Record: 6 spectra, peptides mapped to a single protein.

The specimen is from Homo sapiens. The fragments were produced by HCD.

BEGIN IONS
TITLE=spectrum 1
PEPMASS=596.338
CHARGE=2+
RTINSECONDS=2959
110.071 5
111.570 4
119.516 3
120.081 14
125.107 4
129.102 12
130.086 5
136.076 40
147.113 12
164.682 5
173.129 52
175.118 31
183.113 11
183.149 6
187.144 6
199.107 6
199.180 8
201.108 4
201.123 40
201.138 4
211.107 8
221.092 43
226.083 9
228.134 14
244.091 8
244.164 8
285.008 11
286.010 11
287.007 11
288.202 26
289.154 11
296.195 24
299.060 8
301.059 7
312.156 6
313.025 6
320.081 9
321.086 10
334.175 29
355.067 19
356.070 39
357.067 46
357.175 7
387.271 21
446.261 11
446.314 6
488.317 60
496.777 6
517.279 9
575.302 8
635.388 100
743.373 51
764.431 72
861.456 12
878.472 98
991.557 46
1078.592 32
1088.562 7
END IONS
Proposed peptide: LSLNEFTVIR
Estimated probability: 0.99
Annotated peaks: 175.118 y1, 288.202 y2, 387.271 y3, 488.317 y4, 635.388 y5, 764.431 y6, 878.472 y7, 991.557 y8, 1078.592 y9, 201.123 b2, 861.456 y7-NH3, 183.113 b2-H2O, 296.195 b3-H2O, 173.129 a2, 226.083 internal NE-H2O, 228.134 internal LN, 244.091 internal NE, 357.175 internal LNE, 120.081 imm. F

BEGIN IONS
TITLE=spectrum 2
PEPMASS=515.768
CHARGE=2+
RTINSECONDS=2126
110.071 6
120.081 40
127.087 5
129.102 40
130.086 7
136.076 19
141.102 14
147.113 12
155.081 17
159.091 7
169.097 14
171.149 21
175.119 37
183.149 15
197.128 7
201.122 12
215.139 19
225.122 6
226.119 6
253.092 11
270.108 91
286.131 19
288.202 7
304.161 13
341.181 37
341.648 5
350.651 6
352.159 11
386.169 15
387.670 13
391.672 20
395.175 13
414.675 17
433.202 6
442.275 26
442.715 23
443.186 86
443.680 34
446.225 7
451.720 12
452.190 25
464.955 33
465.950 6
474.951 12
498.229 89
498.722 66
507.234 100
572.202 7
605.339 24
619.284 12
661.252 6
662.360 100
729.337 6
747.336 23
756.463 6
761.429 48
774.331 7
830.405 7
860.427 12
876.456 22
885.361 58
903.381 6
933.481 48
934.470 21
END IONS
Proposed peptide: PGDVGYGPLR
Estimated probability: 0.99
Annotated peaks: 175.119 y1, 288.202 y2, 442.275 y4, 605.339 y5, 662.360 y6, 761.429 y7, 876.456 y8, 933.481 y9, 155.081 b2, 270.108 b3, 127.087 a2, 136.076 imm. Y

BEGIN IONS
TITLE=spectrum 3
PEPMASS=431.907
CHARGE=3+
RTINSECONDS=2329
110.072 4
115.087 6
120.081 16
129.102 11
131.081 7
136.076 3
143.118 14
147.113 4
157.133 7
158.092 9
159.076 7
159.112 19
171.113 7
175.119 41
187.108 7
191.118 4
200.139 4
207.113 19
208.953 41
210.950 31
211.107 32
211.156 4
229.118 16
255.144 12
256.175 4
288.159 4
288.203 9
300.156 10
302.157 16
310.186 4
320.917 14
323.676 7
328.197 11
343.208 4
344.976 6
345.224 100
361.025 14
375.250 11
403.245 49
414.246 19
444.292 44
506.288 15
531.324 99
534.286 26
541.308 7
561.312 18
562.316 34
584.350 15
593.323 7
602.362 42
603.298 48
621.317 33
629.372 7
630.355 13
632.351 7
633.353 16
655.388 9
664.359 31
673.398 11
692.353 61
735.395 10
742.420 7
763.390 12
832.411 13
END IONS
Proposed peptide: RVFMSAASVGIR
Estimated probability: 0.99
Annotated peaks: 175.119 y1, 288.203 y2, 345.224 y3, 444.292 y4, 531.324 y5, 602.362 y6, 673.398 y7, 256.175 b2, 403.245 b3, 534.286 b4, 621.317 b5, 692.353 b6, 763.390 b7, 158.092 y1-NH3, 328.197 y3-NH3, 584.350 y6-H2O, 655.388 y7-H2O, 742.420 y8-H2O, 120.081 b2-NH3++, 302.157 b5-H2O++, 832.411 b8-H2O, 375.250 a3, 506.288 a4, 593.323 a5, 664.359 a6, 735.395 a7, 131.081 internal SA-CO, 143.118 internal GI-CO, 159.076 internal SA, 159.112 internal SV-CO, 171.113 internal GI, 187.108 internal SV

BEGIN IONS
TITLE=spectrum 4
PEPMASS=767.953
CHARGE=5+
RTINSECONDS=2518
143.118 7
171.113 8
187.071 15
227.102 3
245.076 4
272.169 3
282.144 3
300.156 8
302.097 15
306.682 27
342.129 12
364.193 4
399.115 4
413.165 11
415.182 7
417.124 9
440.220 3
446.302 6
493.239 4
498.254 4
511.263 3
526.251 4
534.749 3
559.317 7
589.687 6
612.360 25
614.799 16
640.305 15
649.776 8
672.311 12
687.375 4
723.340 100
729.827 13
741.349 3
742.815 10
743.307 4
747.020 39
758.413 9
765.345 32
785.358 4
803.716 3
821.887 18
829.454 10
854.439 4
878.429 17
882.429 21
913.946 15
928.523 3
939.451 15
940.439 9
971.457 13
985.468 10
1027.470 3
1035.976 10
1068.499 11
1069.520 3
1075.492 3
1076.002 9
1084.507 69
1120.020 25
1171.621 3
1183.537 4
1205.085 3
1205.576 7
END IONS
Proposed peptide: PRGEAEELGEDDEGLAPEDALLADDKDEEDSPRPR
Estimated probability: 0.99
Annotated peaks: 272.169 y2, 612.360 y5, 306.682 y5++, 364.193 y6++, 985.468 y8, 493.239 y8++, 614.799 y10++, 672.311 y11++, 729.827 y12++, 765.345 y13++, 821.887 y14++, 878.429 y15++, 913.946 y16++, 971.457 y17++, 1035.976 y18++, 1084.507 y19++, 723.340 y19+++, 1120.020 y20++, 747.020 y20+++, 1205.085 y22++, 803.716 y22+++, 440.220 b4, 511.263 b5, 640.305 b6, 882.429 b8, 939.451 b9, 1068.499 b10, 534.749 b10++, 649.776 b12++, 742.815 b14++, 1027.470 y18-NH3++, 1075.492 y19-H2O++, 1076.002 y19-NH3++, 854.439 a8, 143.118 internal LG-CO, 171.113 internal LG, 187.071 internal GE, 227.102 internal PE, 245.076 internal ED, 282.144 internal ELG-H2O, 300.156 internal ELG, 302.097 internal GED, 342.129 internal PED, 413.165 internal APED, 415.182 internal LGED, 417.124 internal GEDD, 526.251 internal PEDAL

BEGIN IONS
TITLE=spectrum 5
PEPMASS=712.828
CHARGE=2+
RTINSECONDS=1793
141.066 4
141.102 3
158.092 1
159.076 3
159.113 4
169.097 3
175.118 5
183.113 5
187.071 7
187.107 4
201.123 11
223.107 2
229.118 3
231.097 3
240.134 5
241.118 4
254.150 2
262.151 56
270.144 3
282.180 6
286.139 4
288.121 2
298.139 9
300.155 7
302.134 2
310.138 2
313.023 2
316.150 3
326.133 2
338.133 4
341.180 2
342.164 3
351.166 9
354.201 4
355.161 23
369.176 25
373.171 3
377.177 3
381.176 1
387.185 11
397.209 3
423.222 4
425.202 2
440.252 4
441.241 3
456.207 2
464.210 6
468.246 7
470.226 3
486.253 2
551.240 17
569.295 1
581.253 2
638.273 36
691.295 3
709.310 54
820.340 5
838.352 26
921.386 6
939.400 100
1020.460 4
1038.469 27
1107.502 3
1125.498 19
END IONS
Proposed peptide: ADLSVTEASSSDSR
Estimated probability: 0.99
Annotated peaks: 175.118 y1, 262.151 y2, 377.177 y3, 464.210 y4, 551.240 y5, 638.273 y6, 709.310 y7, 355.161 y7++, 838.352 y8, 939.400 y9, 1038.469 y10, 1125.498 y11, 187.071 b2, 300.155 b3, 387.185 b4, 486.253 b5, 158.092 y1-NH3, 691.295 y7-H2O, 820.340 y8-H2O, 921.386 y9-H2O, 1020.460 y10-H2O, 369.176 b4-H2O, 468.246 b5-H2O, 569.295 b6-H2O, 159.076 a2, 159.113 internal SV-CO, 169.097 internal SV-H2O, 183.113 internal LS-H2O, 187.107 internal SV, 201.123 internal LS, 229.118 internal DL, 231.097 internal TE, 298.139 internal DLS-H2O, 302.134 internal TEA, 316.150 internal DLS

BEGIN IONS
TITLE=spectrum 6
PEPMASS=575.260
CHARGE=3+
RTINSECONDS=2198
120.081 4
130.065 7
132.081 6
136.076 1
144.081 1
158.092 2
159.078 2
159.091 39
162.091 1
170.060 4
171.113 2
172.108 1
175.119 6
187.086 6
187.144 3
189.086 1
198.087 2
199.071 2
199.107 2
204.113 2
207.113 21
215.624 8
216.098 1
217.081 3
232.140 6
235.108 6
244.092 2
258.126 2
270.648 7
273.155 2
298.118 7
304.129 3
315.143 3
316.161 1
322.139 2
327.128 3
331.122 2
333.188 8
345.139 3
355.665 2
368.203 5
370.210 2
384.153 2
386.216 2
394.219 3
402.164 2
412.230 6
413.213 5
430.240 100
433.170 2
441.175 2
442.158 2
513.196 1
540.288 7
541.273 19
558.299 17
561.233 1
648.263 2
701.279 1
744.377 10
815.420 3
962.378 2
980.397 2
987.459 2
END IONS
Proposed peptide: SFSEQSAGDAWQPTGR
Estimated probability: 0.99
Annotated peaks: 175.119 y1, 232.140 y2, 333.188 y3, 430.240 y4, 215.624 y4++, 558.299 y5, 744.377 y6, 815.420 y7, 987.459 y9, 235.108 b2, 322.139 b3, 980.397 b10, 158.092 y1-NH3, 316.161 y3-NH3, 412.230 y4-H2O, 413.213 y4-NH3, 540.288 y5-H2O, 541.273 y5-NH3, 270.648 y5-H2O++, 304.129 b3-H2O, 433.170 b4-H2O, 561.233 b5-H2O, 648.263 b6-H2O, 962.378 b10-H2O, 207.113 a2, 159.078 internal SA, 171.113 internal PT-CO, 189.086 internal SE-CO, 198.087 internal QS-H2O, 199.071 internal SE-H2O, 199.107 internal PT, 216.098 internal QS, 217.081 internal SE, 244.092 internal AGD, 315.143 internal WQ, 327.128 internal SEQ-H2O, 331.122 internal SAGD, 345.139 internal SEQ, 120.081 imm. F, 159.091 imm. W

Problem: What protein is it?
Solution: Zinc finger and BTB domain-containing protein 46 (ZBTB46, Q86UZ6).

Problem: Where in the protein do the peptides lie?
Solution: PGDVGYGPLR (218-227), SFSEQSAGDAWQPTGR (254-269), ADLSVTEASSSDSR (314-327), LSLNEFTVIR (406-415), RVFMSAASVGIR (481-492), PRGEAEELGEDDEGLAPEDALLADDKDEEDSPRPR (541-575).

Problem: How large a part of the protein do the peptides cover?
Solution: Residue count: 97 covered of 589 total (16%).